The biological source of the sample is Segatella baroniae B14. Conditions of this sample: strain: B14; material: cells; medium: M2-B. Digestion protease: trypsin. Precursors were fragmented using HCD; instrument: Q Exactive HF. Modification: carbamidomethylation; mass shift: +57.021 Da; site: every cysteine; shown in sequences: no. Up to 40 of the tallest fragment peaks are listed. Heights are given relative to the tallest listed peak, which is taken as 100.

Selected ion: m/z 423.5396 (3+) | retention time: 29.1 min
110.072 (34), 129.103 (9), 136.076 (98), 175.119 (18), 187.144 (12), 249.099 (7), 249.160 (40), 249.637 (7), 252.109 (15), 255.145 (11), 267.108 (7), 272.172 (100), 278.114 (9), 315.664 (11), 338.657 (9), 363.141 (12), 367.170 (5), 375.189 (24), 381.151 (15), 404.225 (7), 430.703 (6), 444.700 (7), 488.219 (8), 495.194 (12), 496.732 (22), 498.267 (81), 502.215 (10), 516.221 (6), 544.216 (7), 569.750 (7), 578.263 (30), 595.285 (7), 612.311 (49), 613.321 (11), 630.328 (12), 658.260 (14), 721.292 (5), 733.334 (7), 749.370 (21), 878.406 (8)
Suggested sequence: LYNEHNPEPR 0.99
Modified residues: none; Calculated monoisotopic mass: 1267.5945 Da; Intensity explained: 84%; Bonds covered: 8 of 9; From protein: Glutathione peroxidase (PBR_0431, D8DUF1); Precursor neutral mass: 1267.597 Da
Peak labels: {"y1": 175.119, "y2": 272.172, "y4": 498.267, "y4++": 249.637, "y5": 612.311, "y6": 749.370, "y6++": 375.189, "y7": 878.406, "y8++": 496.732, "y9++": 578.263, "y2-NH3": 255.145, "y5-NH3": 595.285, "y7-H2O++": 430.703, "y8-NH3++": 488.219, "y9-NH3++": 569.750, "a2": 249.160, "EH-H2O internal": 249.099, "HN internal": 252.109, "EH internal": 267.108, "YN internal": 278.114, "NEH-H2O internal": 363.141, "NEH internal": 381.151, "NEHN internal": 495.194, "YNEH internal": 544.216, "imm. H": 110.072, "imm. Y": 136.076}